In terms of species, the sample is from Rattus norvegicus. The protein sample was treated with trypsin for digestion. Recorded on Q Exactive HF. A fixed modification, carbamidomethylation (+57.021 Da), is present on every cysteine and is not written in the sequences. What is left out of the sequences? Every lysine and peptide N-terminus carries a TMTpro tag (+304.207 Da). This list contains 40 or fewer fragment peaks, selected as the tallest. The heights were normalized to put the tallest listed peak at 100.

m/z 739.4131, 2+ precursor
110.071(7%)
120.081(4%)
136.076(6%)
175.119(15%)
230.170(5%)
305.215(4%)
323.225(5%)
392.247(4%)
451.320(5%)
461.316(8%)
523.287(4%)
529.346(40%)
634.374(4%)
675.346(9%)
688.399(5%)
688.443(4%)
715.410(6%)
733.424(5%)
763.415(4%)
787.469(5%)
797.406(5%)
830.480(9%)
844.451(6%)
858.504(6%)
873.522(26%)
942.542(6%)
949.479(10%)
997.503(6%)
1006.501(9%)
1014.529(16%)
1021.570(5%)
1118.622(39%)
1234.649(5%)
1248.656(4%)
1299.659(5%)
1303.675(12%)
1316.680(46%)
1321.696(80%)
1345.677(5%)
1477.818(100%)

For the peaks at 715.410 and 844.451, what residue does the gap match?
A residue mass of 129.043, that of glutamate (E), matches the observed gap of 129.041.

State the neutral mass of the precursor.
1476.812 Da, where the mass equals 2 times (m/z − 1.00728).

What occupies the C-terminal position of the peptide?
The residue is arginine (R).

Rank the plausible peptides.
{"SLEEADGLLAR": "99%"}

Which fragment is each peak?
y1 at 175.12, cleaved tag at 305.22, b1 at 392.25, y5 at 529.35, b3 at 634.37, y7 at 715.41, b4 at 763.42, y8 at 844.45, b6 at 949.48, b7 at 1006.50, prec at 1477.82

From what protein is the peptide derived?
Spectrin, beta, non-erythrocytic 4 (Sptbn4, A0A0G2K677), residues 1165 to 1175; the same sequence is also encoded elsewhere (other genes: 1).

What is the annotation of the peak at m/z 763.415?
The signal at m/z 763.415 corresponds to b4, namely the first 4 residues (SLEE), charge 1+.

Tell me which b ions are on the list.
b1, b3, b4, b6 and b7.

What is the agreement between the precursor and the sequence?
The m/z should be 739.4127 in theory, so the error is +0.5 ppm.